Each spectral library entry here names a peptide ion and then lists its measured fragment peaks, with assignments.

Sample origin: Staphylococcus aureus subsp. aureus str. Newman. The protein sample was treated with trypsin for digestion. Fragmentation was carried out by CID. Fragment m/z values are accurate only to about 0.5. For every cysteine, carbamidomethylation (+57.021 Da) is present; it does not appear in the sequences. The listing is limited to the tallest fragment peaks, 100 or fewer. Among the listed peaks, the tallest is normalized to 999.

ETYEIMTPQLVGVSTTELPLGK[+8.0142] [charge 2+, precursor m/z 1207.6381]
(422.3 206) y4
(472.0 42)
(535.4 56) y5
(600.0 50)
(601.3 43)
(616.4 40)
(618.3 103) b5-H2O
(663.3 48)
(692.3 42)
(701.4 46)
(719.2 51)
(739.4 62) a6
(749.4 54) b6-H2O
(765.5 51) y7
(767.4 48) b6
(788.7 40)
(806.4 43)
(807.5 50)
(814.5 44)
(832.5 86)
(833.4 65)
(850.3 281) b7-H2O
(851.5 60) b7-H2O 13C
(865.6 41)
(866.6 39)
(868.4 130) b7
(869.5 50) b7 13C
(873.5 46)
(922.6 74)
(937.5 52) a8
(941.5 44)
(946.5 63)
(949.8 50)
(953.7 466) y9
(954.6 133) y9 13C
(977.7 81)
(1022.6 40)
(1027.8 45)
(1043.6 100)
(1052.7 99) y10
(1061.5 47)
(1062.5 46)
(1072.7 73)
(1073.6 56)
(1087.1 44)
(1090.8 55)
(1092.6 40)
(1095.0 42)
(1109.6 516) y11
(1110.7 321) y11 13C
(1126.1 58)
(1147.7 39)
(1172.6 56)
(1176.7 73)
(1178.8 72)
(1181.9 89)
(1188.6 49) b10-H2O
(1189.6 216) b10-NH3
(1190.4 93)
(1191.1 80)
(1193.3 42)
(1273.6 92)
(1287.6 146) b11-H2O
(1288.7 61)
(1305.6 193) b11
(1306.7 188) b11 13C
(1321.7 148) y13
(1322.8 114) y13 13C
(1325.7 69)
(1345.7 68) b12-NH3
(1347.6 69)
(1357.3 62)
(1363.0 50)
(1363.8 49)
(1450.0 53) y14
(1461.7 141) b13
(1462.8 108) b13 13C
(1535.8 46)
(1544.9 42)
(1546.9 928) y15
(1548.0 999) y15 13C
(1553.8 39)
(1562.0 39)
(1573.8 48)
(1588.1 67)
(1604.9 42)
(1610.4 46)
(1647.2 47)
(1648.1 210) y16
(1649.2 223) y16 13C
(1649.9 44) b15
(1651.8 40)
(1653.1 72)
(1710.2 87)
(1751.8 50)
(1760.9 53)
(1779.0 95) y17
(1780.1 177)
(1976.1 111) b18-NH3
(1993.5 128)
Confidence: 99%

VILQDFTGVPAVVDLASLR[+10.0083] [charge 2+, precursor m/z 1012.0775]
(385.3 13)
(504.1 11)
(569.5 27)
(619.5 13)
(621.5 13)
(623.6 12)
(625.3 11)
(684.4 48) y6
(699.4 10)
(711.6 12)
(714.4 13)
(716.5 20)
(730.3 15)
(732.5 28)
(743.5 12)
(761.6 14)
(783.6 65) y7
(799.3 23)
(808.5 10)
(817.5 29) b7
(826.6 10)
(827.5 18)
(840.6 14)
(843.6 14)
(845.5 63)
(849.6 17)
(856.5 18)
(860.4 33)
(874.5 48) b8
(882.6 14) y8
(897.3 15)
(906.1 23) y17 2+
(945.7 13)
(955.6 99) b9-H2O
(956.6 16)
(973.5 284) b9
(974.5 13) b9 13C
(975.4 13)
(980.4 14)
(981.3 16)
(990.2 11)
(994.0 38)
(994.9 11)
(998.5 10)
(1049.6 59)
(1050.7 999) y10
(1052.6 10)
(1141.7 12) b11
(1149.8 75) y11
(1206.8 186) y12
(1216.8 13)
(1240.8 22) b12
(1306.9 10)
(1307.8 103) y13
(1339.8 19) b13
(1365.8 17)
(1398.9 23)
(1401.7 14)
(1410.9 10)
(1436.8 12)
(1455.0 61)
(1569.9 23) y15
(1638.9 19)
(1839.2 24) b18
Confidence: 99%